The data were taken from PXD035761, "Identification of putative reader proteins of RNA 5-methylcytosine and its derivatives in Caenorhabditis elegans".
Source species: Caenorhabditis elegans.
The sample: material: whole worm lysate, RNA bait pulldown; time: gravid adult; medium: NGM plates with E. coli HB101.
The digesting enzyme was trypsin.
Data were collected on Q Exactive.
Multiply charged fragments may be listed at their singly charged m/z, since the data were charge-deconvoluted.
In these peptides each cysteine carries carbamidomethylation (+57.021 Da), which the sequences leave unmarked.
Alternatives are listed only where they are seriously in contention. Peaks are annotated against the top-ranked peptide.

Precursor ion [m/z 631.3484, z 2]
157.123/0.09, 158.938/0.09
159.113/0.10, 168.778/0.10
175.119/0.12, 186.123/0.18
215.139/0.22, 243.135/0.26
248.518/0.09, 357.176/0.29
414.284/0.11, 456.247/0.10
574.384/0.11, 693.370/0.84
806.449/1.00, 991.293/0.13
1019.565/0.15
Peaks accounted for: 175.12 (y1); 693.37 (y6); 806.45 (y7); 1019.57 (y9); 243.14 (b2); 357.18 (b3); 456.25 (b4); 215.14 (a2)
Likeliest peptide: LENVLSAVFNR (secure)
Elemental formula: C56H92N16O17
Calculated monoisotopic mass: 1260.6826 Da
Mass error: -0.3 ppm
Cleavages seen: 5 of 10
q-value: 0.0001
Protein's organism: Caenorhabditis elegans